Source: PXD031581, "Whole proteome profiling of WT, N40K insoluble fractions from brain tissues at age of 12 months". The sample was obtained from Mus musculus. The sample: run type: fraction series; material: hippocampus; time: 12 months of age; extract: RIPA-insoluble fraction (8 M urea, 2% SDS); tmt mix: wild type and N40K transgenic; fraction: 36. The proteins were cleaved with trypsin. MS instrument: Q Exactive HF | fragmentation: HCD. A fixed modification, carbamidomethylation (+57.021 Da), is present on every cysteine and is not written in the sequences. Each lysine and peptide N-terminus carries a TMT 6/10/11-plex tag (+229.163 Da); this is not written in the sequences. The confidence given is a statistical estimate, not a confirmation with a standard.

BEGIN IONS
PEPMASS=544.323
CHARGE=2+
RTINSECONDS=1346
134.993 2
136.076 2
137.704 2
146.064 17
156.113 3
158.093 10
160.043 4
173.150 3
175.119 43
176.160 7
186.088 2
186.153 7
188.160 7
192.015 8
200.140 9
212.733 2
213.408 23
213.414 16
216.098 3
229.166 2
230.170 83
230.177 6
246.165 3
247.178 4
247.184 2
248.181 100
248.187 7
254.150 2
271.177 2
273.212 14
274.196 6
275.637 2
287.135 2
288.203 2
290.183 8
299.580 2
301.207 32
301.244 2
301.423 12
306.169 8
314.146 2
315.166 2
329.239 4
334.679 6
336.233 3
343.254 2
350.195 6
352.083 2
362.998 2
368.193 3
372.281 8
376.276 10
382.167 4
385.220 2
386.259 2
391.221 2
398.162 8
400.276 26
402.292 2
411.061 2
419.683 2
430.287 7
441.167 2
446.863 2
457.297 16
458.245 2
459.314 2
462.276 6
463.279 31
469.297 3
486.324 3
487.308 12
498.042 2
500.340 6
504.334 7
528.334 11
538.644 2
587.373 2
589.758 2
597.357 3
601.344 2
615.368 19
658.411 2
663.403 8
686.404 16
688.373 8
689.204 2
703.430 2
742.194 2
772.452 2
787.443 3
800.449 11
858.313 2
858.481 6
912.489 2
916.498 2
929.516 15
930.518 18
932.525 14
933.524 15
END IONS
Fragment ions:
  175.12 y1
  288.20 y2
  601.34 y5
  688.37 y6
  787.44 y7
  301.21 b1
  400.28 b2
  487.31 b3
  615.37 b4
  686.40 b5
  800.45 b6
  158.09 y1-NH3
  271.18 y2-NH3
  385.22 y3-NH3
  469.30 b3-H2O
  597.36 b4-H2O
  273.21 a1
  372.28 a2
  459.31 a3
  587.37 a4
  658.41 a5
  772.45 a6
  287.14 SQA internal
  314.15 QAN internal
  315.17 VSQ internal
  230.17 intact tag
Sequence: AVSQANIR
Confidence in the match: 99%
Modified residues: only the fixed ones
Chemical formula: C43[13C]4H83N14[15N]O14
Calculated mass: 1086.6348 Da
Explained intensity: 38%
Backbone bonds with an ion: 7 of 7
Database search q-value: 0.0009
Protein: CST complex subunit CTC1 (Ctc1, Q5SUQ9)
Taxon: Mus musculus
Precursor neutral mass: 1086.631 Da
Order taken from the database: none